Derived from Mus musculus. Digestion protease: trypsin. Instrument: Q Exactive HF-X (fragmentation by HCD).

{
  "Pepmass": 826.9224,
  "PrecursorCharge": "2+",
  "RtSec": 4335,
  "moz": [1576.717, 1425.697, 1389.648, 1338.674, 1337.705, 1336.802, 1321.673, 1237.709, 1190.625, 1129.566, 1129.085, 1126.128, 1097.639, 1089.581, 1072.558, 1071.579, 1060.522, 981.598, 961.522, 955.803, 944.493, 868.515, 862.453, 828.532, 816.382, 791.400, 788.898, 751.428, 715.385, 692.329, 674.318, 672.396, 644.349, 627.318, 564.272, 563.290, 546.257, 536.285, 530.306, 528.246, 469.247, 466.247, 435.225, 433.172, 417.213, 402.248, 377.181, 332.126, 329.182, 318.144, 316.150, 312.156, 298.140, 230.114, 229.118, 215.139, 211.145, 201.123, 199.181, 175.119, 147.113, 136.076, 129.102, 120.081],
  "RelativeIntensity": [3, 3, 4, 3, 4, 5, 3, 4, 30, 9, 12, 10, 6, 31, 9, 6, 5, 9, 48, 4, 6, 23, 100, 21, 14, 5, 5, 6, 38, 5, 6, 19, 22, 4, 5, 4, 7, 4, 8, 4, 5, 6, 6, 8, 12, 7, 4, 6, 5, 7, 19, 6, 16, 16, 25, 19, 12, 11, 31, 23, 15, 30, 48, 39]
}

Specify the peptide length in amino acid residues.
Residue count: 14.

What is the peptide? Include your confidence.
LDSFTQVFANQNLR
Posterior probability: 99%

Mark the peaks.
- imm. F, 120.081
- y1, 175.119
- a2, 201.123
- b2, 229.118
- internal TQ, 230.114
- b3-H2O, 298.140
- b3, 316.150
- internal TQV, 329.182
- internal FTQ, 377.181
- y3, 402.248
- y4, 530.306
- b5-H2O, 546.257
- b5, 564.272
- y5-NH3, 627.318
- y5, 644.349
- b6-H2O, 674.318
- b6, 692.329
- y6, 715.385
- b7, 791.400
- y7, 862.453
- y8-NH3, 944.493
- y8, 961.522
- y9-NH3, 1072.558
- y9, 1089.581
- y10, 1190.625
- y11, 1337.705